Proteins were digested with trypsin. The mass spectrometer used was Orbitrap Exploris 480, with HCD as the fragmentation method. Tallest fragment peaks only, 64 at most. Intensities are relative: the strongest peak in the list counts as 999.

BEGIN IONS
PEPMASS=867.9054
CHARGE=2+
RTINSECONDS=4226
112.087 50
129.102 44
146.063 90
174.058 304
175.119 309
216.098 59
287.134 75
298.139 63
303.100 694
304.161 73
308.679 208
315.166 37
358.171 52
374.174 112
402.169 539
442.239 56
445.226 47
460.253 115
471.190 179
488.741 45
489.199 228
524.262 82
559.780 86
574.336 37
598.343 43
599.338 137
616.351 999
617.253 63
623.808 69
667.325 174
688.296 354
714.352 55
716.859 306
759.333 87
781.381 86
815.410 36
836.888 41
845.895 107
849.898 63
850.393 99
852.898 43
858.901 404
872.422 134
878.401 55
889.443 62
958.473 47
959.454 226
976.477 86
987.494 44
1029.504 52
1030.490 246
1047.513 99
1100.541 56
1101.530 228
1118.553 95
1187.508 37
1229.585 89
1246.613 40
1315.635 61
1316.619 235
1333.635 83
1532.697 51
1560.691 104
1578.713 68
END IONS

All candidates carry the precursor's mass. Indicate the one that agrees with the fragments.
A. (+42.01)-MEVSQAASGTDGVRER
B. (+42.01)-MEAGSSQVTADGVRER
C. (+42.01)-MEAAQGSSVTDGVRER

Option A. Totals of matched b and y ions: 25 for A, 8 for B and 8 for C.

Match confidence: 99%
Fragment matches: 112.087 imm R-NH3, 146.063 a1, 174.058 b1, 175.119 y1, 216.098 int(SQ), 287.134 y2-NH3, 303.100 b2, 304.161 y2, 315.166 int(VSQ), 358.171 int(SQAA), 374.174 a3, 402.169 b3, 442.239 int(GVRE), 445.226 y8++, 471.190 b4-H2O, 488.741 y9++, 489.199 b4, 524.262 y10++, 559.780 y11++, 598.343 y5-H2O, 616.351 y5, 617.253 b5, 623.808 y12++, 667.325 y13++, 688.296 b6, 714.352 y6-NH3, 716.859 y14++, 759.333 b7, 781.381 y15++, 858.901 precursor-H2O++, 872.422 y8-NH3, 889.443 y8, 958.473 y9-H2O, 959.454 y9-NH3, 976.477 y9, 1029.504 y10-H2O, 1030.490 y10-NH3, 1047.513 y10, 1100.541 y11-H2O, 1101.530 y11-NH3, 1118.553 y11, 1229.585 y12-NH3, 1246.613 y12, 1315.635 y13-H2O, 1316.619 y13-NH3, 1333.635 y13, 1532.697 a15, 1560.691 b15